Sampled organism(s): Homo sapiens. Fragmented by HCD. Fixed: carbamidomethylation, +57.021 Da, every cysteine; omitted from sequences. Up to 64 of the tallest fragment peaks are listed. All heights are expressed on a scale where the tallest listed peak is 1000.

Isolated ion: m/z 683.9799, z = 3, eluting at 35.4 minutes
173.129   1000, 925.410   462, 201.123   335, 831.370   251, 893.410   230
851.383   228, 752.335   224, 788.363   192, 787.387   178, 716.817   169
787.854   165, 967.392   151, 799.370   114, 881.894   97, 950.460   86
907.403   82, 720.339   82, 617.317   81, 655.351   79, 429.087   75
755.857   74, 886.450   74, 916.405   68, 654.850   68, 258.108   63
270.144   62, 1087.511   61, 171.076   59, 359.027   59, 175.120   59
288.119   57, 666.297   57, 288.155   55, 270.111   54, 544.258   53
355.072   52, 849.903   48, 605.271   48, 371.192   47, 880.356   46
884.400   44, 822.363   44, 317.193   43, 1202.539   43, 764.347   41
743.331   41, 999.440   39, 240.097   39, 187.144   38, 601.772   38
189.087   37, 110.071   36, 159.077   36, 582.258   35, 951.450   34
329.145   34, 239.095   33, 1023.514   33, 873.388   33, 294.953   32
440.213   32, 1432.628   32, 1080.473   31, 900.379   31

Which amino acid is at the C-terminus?
It is arginine (R).

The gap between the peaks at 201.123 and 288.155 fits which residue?
Gap of 87.032 observed, consistent with residue mass 87.032 for serine (S).

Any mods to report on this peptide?
Yes, it bears oxidation on M14.

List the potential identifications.
SLSTSAATEDHVSM[Oxidation]GGWAAR [near certain]

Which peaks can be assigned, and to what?
173.129 = a2 | 925.410 = y18^2 | 201.123 = b2 | 831.370 = y16^2 | 893.410 = y18-64^2 | 851.383 = y8 | 752.335 = y14^2 | 788.363 = y15^2 iso1 | 787.387 = y8-64 | 716.817 = y13^2 | 787.854 = y15^2 | 799.370 = y16-64^2 | 881.894 = y17^2 | 720.339 = y14-64^2 | 617.317 = y6 | 755.857 = y15-64^2 | 886.450 = y9-64 | 916.405 = y18-18^2 | 270.144 = b3-18 | 1087.511 = y10 | 171.076 = int ST-18 | 175.120 = y1 | 666.297 = y12^2 | 288.155 = b3 | 544.258 = y10^2 | 371.192 = b4-18 | 822.363 = y16-18^2 | 317.193 = y3 | 1202.539 = y11 | 764.347 = y7 | 743.331 = y14-18^2 | 601.772 = y11^2 | 189.087 = int ST | 110.071 = immonium H | 159.077 = int SA | 1023.514 = y10-64 | 873.388 = y17-17^2 | 1432.628 = y13

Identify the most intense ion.
The peak at m/z 173.129 belongs to a2, i.e. the first 2 residues (SL), charge 1+, minus CO.

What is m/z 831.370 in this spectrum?
Ion: y16^2. m/z: 831.370. Corresponds to the last 16 residues (SAATEDHVSMGGWAAR), charge 2+.